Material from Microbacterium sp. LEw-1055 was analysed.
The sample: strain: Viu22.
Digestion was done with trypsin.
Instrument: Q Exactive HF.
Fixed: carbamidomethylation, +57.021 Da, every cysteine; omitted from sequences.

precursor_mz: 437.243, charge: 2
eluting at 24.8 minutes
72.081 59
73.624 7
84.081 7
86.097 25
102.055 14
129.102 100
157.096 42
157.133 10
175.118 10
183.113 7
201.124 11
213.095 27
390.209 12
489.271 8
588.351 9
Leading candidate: GVEVVTNR
Chance of being right: 99%
Other contenders: none
PTMs: none | Calculated monoisotopic mass: 872.4716 Da | Bond coverage: 5 of 7 | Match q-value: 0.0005 | Observed mass: 872.471 Da | Order not fixed by the main ion series: G1-V2, T6-N7
Assignments: 72.081 [immonium V] | 102.055 [immonium E] | 129.102 [a2] | 157.096 [b2] | 175.118 [y1] | 183.113 [VT-H2O internal] | 201.124 [VT internal] | 390.209 [y3] | 489.271 [y4] | 588.351 [y5]